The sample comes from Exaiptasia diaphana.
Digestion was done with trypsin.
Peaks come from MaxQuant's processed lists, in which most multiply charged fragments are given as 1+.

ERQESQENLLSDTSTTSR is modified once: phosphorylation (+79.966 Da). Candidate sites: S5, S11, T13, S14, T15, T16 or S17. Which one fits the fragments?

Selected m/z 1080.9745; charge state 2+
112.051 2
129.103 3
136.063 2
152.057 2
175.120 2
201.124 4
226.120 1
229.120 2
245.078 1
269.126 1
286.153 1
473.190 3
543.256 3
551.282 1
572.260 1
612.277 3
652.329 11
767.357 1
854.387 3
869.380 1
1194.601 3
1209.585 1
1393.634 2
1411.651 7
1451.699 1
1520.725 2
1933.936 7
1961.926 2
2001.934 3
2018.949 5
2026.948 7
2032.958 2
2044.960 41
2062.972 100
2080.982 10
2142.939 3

The site turns out to be S5: ERQES(ph)QENLLSDTSTTSR. y8 at 854.387, y11 at 1194.601 and y13 at 1451.699 can be explained by S5 but not by S11. y6 at 652.329, y8 at 854.387 and y11 at 1194.601 will fit S5 but will not fit T13. Supporting ion data: y6 at 652.329, y8 at 854.387 and y11 at 1194.601. Fit: S5, not S14.

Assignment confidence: very strong, 99%
Fragment matches: y6 at 652.33, y17-H3PO4 at 1933.94, b12-H3PO4 at 1411.65, y8 at 854.39, b4 at 543.26, b5-H3PO4 at 612.28, y11 at 1194.60, y1 at 175.12, y14-H3PO4 at 1520.73, y13 at 1451.70, b2-NH3 at 269.13, b2 at 286.15, y7 at 767.36, b10-H3PO4 at 1209.59, y5 at 551.28, b7-H3PO4 at 869.38